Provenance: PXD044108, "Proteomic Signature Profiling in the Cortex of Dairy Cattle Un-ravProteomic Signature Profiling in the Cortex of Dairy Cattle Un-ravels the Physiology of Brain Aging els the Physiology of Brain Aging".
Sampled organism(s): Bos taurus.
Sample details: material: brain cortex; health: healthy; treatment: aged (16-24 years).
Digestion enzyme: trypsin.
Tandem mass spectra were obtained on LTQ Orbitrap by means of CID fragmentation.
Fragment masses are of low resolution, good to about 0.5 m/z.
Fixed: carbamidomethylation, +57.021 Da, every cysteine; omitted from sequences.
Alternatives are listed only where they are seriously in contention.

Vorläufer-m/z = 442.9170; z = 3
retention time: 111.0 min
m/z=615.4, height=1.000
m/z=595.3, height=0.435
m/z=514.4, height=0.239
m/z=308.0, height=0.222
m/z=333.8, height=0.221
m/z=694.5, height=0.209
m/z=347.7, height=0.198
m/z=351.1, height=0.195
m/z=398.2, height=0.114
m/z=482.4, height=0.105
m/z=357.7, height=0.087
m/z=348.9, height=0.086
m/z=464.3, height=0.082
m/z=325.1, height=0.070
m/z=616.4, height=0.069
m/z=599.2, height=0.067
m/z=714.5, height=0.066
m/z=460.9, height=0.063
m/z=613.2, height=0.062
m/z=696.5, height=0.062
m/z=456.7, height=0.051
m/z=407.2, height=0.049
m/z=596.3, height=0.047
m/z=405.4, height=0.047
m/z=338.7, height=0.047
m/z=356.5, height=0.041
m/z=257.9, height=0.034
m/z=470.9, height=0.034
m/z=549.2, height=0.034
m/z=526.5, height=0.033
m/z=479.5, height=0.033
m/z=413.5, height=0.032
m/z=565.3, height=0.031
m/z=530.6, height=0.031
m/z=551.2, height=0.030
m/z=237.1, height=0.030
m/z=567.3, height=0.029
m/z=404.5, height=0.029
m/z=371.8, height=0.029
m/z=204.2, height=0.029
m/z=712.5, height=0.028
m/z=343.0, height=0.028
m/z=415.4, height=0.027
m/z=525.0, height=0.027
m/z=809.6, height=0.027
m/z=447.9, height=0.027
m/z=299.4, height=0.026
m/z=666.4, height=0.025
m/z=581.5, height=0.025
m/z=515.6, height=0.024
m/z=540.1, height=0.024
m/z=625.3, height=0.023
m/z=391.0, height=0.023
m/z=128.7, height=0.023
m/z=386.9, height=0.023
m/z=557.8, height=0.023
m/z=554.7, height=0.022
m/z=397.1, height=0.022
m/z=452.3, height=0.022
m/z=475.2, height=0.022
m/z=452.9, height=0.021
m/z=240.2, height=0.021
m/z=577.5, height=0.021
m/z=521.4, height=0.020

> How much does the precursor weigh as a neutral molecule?
Taking the proton mass 1.00728 off the m/z and then multiplying by 3 gives 1325.729 Da.

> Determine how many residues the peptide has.
11 residues.

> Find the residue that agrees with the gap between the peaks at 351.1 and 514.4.
The gap is 163.3, which matches tyrosine (Y), residue mass 163.1.

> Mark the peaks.
204.2: y2
308.0: y5^2
347.7: b6-18^2
351.1: y3
357.7: y6^2
398.2: b7-18^2
482.4: b4-18
514.4: y4
595.3: b5-18
596.3: b5-18 M+1
615.4: y5
616.4: y5 M+1
694.5: b6-18
712.5: b6
714.5: y6

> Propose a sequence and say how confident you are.
EKIELVTYFGK 0.99

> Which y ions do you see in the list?
y2, y3, y4, y5 and y6.

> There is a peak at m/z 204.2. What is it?
m/z 204.2 is y2: the last 2 residues (GK), charge 1+.

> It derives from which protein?
2',3'-cyclic-nucleotide 3'-phosphodiesterase (CNP, P06623), residues 213 to 223.